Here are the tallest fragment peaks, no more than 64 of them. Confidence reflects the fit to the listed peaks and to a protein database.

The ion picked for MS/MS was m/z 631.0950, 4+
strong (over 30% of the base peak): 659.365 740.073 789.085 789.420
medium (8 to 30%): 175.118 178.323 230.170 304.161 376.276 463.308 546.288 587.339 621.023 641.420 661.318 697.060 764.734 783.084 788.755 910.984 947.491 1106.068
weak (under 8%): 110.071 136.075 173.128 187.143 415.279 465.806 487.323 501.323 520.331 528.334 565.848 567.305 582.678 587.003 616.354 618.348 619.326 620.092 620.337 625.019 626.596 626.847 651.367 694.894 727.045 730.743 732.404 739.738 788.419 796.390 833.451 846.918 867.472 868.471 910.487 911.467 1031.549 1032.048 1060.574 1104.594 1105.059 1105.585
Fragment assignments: b11^3 at 659.365, b13^3 at 740.073, y2 at 304.161, whole tag at 230.170, y1 at 175.118, b14^3 at 783.084, y4 at 546.288, b10^3 at 621.023, b12^3 at 697.060, y5 at 661.318, precursor-18^4 at 626.596, precursor-17^4 at 626.847, b6^2 at 565.848, b3^2 at 415.279, b9^3 at 582.678, int. EEK[+229.1629] at 616.354, b4^2 at 465.806, y14^3 at 727.045, b5^2 at 501.323, y12^2 at 846.918, b8^2 at 694.894, y11^2 at 796.390, y7^2 at 567.305
Interpretation: [+229.1629]-LK[+229.1629]ETAEEEK[+229.1629]DDLEER
Estimated confidence: 99%
Next best: none found
Modifications: a TMT 6/10/11-plex tag on the N-terminus, a TMT 6/10/11-plex tag on K2 and a TMT 6/10/11-plex tag on K9 | Elemental formula: C99[13C]12H184N23[15N]3O39 | Theoretical neutral mass: 2520.3528 Da | Mass error: -0.7 ppm | Share of listed intensity explained: 41% | Observed mass: 2520.351 Da

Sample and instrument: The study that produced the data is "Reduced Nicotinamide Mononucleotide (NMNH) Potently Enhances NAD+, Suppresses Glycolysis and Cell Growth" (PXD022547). Organism(s): Homo sapiens. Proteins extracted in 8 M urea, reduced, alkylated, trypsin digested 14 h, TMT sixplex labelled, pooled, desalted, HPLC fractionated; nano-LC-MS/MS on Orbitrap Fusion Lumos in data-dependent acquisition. Sample details: material: cultured cells. The protein sample was treated with trypsin for digestion. The instrument was Orbitrap Fusion Lumos, and the fragmentation method was HCD.